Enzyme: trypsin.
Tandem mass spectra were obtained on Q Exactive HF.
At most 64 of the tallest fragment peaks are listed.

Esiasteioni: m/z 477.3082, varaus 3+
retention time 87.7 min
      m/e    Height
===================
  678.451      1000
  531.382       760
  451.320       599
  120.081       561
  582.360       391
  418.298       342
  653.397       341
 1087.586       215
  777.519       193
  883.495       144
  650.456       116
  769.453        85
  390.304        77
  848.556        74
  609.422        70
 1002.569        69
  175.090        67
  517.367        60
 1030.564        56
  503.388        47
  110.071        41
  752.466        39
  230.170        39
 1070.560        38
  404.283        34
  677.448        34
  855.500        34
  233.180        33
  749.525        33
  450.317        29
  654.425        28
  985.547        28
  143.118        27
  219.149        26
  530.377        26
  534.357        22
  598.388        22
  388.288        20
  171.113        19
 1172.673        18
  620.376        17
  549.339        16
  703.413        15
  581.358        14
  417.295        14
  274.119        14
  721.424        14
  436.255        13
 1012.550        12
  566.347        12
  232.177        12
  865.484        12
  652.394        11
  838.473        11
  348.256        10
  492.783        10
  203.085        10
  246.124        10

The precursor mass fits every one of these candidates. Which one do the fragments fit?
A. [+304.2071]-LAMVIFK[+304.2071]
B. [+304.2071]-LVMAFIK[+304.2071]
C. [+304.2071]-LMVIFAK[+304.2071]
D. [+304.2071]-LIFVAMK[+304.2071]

D, [+304.2071]-LIFVAMK[+304.2071].

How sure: near certain
Marked peaks:
y1 451.320
y2 582.360
y3 653.397
y4 752.466
b1 418.298
b2 531.382
b3 678.451
b4 777.519
b5 848.556
a1 390.304
a2 503.388
a3 650.456
a4 749.525
int. VA-CO 143.118
int. VA 171.113
int. AM-CO 175.090
int. AM 203.085
F immonium 120.081